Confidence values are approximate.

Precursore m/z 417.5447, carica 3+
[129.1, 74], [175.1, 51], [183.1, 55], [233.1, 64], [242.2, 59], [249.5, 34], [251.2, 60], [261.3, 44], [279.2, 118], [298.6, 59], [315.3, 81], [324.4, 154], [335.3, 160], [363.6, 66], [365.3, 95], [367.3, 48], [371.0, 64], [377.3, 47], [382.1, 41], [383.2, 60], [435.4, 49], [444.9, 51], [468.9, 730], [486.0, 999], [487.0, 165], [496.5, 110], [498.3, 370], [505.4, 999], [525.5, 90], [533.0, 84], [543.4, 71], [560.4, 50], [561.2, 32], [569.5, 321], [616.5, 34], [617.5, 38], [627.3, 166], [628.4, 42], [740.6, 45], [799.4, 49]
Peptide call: LKPID[Carbamidomethyl]EYC[Carbamidomethyl]R - fairly confident; LKPIDE[Carbamidomethyl]YC[Carbamidomethyl]R - doubtful
Same sequence; the site is what is uncertain.
Precursor error: -0.2 ppm
Matched intensity: 41%
Bonds covered: 7 of 8
Protein's organism: Homo sapiens
Ion assignments (first sequence): 505.4 = y7++, 498.3 = y3, 569.5 = y8++, 627.3 = y4, 335.3 = y2, 496.5 = y7-H2O++, 242.2 = b2, 175.1 = y1, 799.4 = y5, 435.4 = b4-NH3, 377.3 = b6++, 628.4 = y4 M+1

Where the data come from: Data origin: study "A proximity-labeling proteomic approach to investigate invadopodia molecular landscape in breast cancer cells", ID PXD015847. Organism of origin: Homo sapiens. Conditions of this sample: strain: MDA-MB-231; material: cells; extract: avidin pulldown of biotinylated proteins. Digestion enzyme: trypsin. Measured on LTQ Orbitrap Velos. Fragments were measured at unit resolution, so match them within 0.5 m/z.